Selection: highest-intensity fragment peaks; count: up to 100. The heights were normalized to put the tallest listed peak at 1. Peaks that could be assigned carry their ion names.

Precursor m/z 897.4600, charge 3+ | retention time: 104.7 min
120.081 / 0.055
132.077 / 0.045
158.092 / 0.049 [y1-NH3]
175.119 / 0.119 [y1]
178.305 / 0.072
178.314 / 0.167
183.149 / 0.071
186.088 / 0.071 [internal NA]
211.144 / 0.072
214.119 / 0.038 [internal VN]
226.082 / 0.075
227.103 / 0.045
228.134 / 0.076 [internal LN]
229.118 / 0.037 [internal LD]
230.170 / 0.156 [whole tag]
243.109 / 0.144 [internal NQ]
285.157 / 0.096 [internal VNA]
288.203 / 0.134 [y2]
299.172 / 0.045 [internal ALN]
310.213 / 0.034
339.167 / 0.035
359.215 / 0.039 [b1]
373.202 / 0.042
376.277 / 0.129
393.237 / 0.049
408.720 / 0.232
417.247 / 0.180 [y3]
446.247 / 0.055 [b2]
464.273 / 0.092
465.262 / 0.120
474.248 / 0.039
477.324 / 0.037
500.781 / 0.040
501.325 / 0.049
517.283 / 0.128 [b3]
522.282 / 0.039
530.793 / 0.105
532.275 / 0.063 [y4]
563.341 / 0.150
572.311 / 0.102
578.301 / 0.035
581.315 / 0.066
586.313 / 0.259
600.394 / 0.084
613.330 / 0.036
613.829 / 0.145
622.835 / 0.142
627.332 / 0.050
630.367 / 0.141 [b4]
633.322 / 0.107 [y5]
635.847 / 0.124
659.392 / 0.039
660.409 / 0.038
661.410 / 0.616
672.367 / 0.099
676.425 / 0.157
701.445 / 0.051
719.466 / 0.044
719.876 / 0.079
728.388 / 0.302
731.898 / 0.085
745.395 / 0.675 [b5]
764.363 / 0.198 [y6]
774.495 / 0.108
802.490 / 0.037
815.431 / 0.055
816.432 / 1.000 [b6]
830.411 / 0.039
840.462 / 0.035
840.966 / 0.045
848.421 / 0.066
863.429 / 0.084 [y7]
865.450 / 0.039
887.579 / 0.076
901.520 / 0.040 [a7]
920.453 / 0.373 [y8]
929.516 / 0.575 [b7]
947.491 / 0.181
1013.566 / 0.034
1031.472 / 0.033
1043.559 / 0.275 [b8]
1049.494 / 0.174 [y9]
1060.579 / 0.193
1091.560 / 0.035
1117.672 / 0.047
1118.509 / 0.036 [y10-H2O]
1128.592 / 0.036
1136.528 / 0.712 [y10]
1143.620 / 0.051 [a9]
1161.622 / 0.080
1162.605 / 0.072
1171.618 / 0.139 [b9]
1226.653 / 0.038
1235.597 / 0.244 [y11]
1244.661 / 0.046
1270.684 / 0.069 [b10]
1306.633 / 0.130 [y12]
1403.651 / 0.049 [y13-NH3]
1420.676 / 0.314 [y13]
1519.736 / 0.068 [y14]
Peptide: (tmt)-ESALDALNQVNAVSEGVMTDELR - 0.99
Modifications: a TMT 6/10/11-plex tag on the N-terminus
Calculated monoisotopic mass: 2689.3432 Da
Explained intensity: 55%
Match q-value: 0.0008
Precursor neutral mass: 2689.358 Da
Cleavage: one end was not made by the enzyme

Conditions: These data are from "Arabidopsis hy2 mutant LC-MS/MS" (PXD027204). The sample was obtained from Arabidopsis thaliana. Sample details: strain: Col-4; material: seedlings; genotype: wild type; medium: half-strength Murashige and Skoog, 1% sucrose, agar; fraction: 5. Proteins were subjected to digestion with trypsin. Spectra from Orbitrap Fusion Lumos, fragmentation method HCD.